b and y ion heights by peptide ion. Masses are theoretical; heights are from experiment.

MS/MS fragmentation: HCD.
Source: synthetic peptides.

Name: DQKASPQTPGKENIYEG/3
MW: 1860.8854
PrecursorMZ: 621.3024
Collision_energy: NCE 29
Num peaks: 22
205.082 41 y2
244.093 52 b2
314.158 14 b6²⁺
368.145 33 y3
372.188 16 b3
378.188 40 b7²⁺
428.712 35 b8²⁺
443.225 39 b4
503.746 66 y9²⁺
530.257 97 b5
627.310 12 b6
634.318 7 b12²⁺
691.339 71 b13²⁺
747.881 100 b14²⁺
755.368 58 b7
829.413 32 b15²⁺
852.410 12 y7
856.416 60 b8
909.431 7 y8
1006.484 91 y9
1010.490 7 b10
1107.532 13 y10

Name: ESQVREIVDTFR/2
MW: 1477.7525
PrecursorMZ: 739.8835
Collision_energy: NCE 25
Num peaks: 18
175.119 13 y1
322.187 3 y2
345.140 2 b3
423.235 100 y3
518.283 1 y8²⁺
538.262 5 y4
600.310 3 b5
631.846 1 y10²⁺
637.330 4 y5
675.362 49 y11²⁺
729.353 3 b6
750.414 6 y6
842.437 2 b7
879.457 6 y7
941.505 4 b8
1056.532 76 b9
1157.580 3 b10
1304.648 7 b11

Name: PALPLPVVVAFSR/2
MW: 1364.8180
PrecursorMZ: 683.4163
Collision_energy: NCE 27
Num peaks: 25
169.097 42 b2
175.119 1 y1
262.151 1 y2
282.181 44 b3
379.234 7 b4
409.219 1 y3
437.761 13 y8²⁺
480.257 1 y4
492.318 9 b5
494.303 2 y9²⁺
542.829 12 y10²⁺
579.325 2 y5
589.371 1 b6
599.371 21 y11²⁺
634.890 1 y12²⁺
678.393 3 y6
688.439 1 b7
777.462 1 y7
787.508 1 b8
874.515 43 y8
886.576 1 b9
987.599 5 y9
1084.651 100 y10
1197.735 6 y11
1268.772 3 y12

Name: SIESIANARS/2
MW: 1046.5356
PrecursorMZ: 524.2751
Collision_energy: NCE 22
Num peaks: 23
106.050 2 y1
201.123 84 b2
259.638 1 y5²⁺
262.151 6 y2
316.180 2 y6²⁺
330.166 32 b3
333.188 10 y3
359.696 1 y7²⁺
417.198 18 b4
424.217 30 y8²⁺
447.231 30 y4
471.754 12 b9²⁺
480.759 3 y9²⁺
518.268 100 y5
530.282 7 b5
601.319 4 b6
631.352 18 y6
715.362 1 b7
718.384 47 y7
786.399 1 b8
847.427 76 y8
942.500 1 b9
960.511 1 y9

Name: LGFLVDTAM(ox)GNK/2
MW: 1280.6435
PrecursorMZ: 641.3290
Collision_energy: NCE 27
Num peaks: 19
147.113 20 y1
171.113 21 b2
261.156 22 y2
318.177 71 y3
318.181 71 b3
431.265 23 b4
465.213 7 y4
530.334 10 b5
536.250 7 y5
556.276 16 y10²⁺
584.787 7 y11²⁺
637.297 18 y6
645.361 7 b6
752.324 72 y7
851.393 100 y8
964.477 38 y9
964.481 38 b9
1111.545 8 y10
1168.567 14 y11

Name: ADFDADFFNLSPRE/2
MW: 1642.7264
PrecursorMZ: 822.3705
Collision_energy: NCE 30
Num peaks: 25
148.060 1 y1
187.071 24 b2
304.162 5 y2
334.140 26 b3
401.214 75 y3
431.725 1 y7²⁺
449.167 44 b4
488.246 100 y4
505.259 1 y8²⁺
520.204 12 b5
601.330 21 y5
635.231 10 b6
715.373 39 y6
729.338 1 y12²⁺
782.299 5 b7
862.442 43 y7
929.368 2 b8
1009.510 30 y8
1043.411 1 b9
1124.537 35 y9
1156.495 2 b10
1195.574 21 y10
1243.527 1 b11
1310.601 17 y11
1457.670 2 y12

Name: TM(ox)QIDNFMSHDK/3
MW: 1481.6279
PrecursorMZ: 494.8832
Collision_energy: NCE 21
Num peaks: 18
147.113 18 y1
249.090 29 b2
262.140 13 y2
309.139 6 y5²⁺
377.149 7 b3
382.673 23 y6²⁺
399.199 6 y3
439.695 27 y7²⁺
486.231 34 y4
497.208 17 y8²⁺
553.750 24 y9²⁺
605.260 16 b5
617.271 71 y5
617.780 100 y10²⁺
691.297 35 y11²⁺
719.303 36 b6
764.340 14 y6
866.371 16 b7

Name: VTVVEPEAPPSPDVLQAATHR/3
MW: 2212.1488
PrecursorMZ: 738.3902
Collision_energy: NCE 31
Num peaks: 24
175.119 5 y1
201.123 14 b2
300.192 10 b3
399.260 9 b4
413.226 2 y3
484.263 3 y4
528.303 3 b5
554.299 5 y10²⁺
555.300 3 y5
597.815 1 y11²⁺
646.341 4 y12²⁺
683.358 4 y6
694.868 100 y13²⁺
730.386 12 y14²⁺
796.442 3 y7
825.435 1 b8
843.434 34 y16²⁺
895.511 3 y8
907.955 3 y17²⁺
957.489 2 y18²⁺
1107.591 8 y10
1194.623 2 y11
1291.675 9 y12
1388.728 10 y13